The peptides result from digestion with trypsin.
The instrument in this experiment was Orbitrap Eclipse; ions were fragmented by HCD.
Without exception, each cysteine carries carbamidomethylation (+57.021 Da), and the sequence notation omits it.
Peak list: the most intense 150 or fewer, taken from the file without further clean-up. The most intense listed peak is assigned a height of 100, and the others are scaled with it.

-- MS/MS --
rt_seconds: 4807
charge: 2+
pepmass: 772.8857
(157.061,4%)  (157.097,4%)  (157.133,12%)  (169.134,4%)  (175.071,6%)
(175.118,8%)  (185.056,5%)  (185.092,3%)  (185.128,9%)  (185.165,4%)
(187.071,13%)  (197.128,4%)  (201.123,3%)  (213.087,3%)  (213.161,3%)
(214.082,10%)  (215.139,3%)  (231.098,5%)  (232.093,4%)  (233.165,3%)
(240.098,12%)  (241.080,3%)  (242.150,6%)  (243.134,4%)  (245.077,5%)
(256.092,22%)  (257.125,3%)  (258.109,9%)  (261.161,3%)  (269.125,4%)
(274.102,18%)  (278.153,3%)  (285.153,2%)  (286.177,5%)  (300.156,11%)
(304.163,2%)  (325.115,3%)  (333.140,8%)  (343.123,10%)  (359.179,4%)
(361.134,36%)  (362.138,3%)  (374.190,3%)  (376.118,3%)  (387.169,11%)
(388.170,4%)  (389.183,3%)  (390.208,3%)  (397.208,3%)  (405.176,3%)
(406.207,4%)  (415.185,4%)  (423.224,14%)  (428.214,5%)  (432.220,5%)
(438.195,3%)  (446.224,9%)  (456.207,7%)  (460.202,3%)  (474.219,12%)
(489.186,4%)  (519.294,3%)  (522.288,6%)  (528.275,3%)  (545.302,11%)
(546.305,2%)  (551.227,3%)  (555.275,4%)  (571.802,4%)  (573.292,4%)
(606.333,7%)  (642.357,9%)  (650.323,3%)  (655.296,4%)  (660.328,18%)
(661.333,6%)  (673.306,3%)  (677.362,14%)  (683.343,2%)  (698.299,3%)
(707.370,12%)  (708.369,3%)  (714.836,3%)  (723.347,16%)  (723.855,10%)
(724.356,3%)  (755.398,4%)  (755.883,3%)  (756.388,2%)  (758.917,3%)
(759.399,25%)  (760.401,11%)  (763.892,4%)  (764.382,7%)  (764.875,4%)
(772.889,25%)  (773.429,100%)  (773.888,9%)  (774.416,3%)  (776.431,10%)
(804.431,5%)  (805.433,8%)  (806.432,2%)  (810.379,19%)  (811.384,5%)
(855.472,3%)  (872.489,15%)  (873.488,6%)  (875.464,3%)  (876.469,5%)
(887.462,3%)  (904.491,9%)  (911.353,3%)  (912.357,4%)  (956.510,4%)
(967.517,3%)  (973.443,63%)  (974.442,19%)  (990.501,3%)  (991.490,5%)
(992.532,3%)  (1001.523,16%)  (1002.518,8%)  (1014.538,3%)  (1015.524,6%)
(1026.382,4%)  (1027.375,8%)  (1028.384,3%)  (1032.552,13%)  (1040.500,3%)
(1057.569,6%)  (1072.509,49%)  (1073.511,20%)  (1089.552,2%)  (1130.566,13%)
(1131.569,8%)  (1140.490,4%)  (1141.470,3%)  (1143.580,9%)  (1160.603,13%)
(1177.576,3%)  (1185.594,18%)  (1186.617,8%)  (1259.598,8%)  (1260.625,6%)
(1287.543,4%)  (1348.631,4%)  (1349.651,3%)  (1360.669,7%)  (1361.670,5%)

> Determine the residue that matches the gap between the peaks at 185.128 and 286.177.
Observed difference: 101.049. Matching residue: threonine (T). Residue mass: 101.048.

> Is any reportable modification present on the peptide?
No, none to report.

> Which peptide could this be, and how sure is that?
ALTEEEIVDLQER
Conf.: 90%
Also possible: none

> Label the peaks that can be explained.
759.399: y6
772.889: parent 2+
660.328: y5
1001.523: y8
872.489: y7
1130.566: y9
157.133: a2
545.302: y4
760.401: y6 M+1
185.128: b2
175.118: y1
1259.598: y10
1002.518: y8 M+1
1131.569: y9 M+1
1360.669: y11
764.382: parent-NH3 2+
661.333: y5 M+1
873.488: y7 M+1
432.220: y3
1361.670: y11 M+1
286.177: b3
763.892: parent-H2O 2+
655.296: b6-H2O
415.185: y3-NH3
397.208: b4-H2O
673.306: b6
528.275: y4-NH3
546.305: y4 M+1
304.163: y2